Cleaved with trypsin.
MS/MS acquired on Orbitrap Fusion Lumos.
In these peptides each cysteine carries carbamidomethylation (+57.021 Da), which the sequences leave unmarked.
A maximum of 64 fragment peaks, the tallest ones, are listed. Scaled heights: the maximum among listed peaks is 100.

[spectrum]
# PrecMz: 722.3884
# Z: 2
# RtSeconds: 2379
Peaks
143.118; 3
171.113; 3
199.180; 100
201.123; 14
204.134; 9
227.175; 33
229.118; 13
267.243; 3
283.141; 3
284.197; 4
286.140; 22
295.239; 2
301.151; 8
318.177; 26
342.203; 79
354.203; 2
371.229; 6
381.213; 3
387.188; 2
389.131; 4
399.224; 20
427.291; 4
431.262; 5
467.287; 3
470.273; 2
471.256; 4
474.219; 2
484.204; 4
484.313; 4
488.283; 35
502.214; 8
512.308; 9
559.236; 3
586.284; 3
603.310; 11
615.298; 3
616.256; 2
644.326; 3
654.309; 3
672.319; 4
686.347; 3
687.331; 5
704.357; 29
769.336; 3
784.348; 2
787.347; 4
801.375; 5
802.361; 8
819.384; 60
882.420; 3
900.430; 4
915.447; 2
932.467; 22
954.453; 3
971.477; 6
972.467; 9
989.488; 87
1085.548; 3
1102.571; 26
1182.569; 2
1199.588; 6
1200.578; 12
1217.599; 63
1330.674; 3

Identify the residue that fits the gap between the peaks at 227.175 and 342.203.
They sit 115.028 apart, and that matches aspartate (D) (residue mass 115.027).

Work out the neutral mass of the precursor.
1442.762 Da, found by subtracting 1.00728 from the m/z and multiplying the difference by 2.

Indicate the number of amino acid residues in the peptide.
14 residues long.

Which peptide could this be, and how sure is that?
1. LIDLGIDTDGLNGK (prob. 99%)

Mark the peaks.
int LG-CO at 143.12, int LG at 171.11, a2 at 199.18, int ID-CO at 201.12, y2 at 204.13, b2 at 227.18, int ID at 229.12, int LGI at 284.20, int DLG at 286.14, y3-NH3 at 301.15, y3 at 318.18, b3 at 342.20, int GIDT at 387.19, int DTDG at 389.13, int IDLG at 399.22, y4 at 431.26, y5-NH3 at 471.26, a5 at 484.31, y5 at 488.28, b5 at 512.31, y6-NH3 at 586.28, y6 at 603.31, y7-H2O at 686.35, y7-NH3 at 687.33, y7 at 704.36, y8-H2O at 801.38, y8-NH3 at 802.36, y8 at 819.38, y9-NH3 at 915.45, y9 at 932.47, y10-H2O at 971.48, y10-NH3 at 972.47, y10 at 989.49, y11-NH3 at 1085.55, y11 at 1102.57, y12-H2O at 1199.59, y12-NH3 at 1200.58, y12 at 1217.60, y13 at 1330.67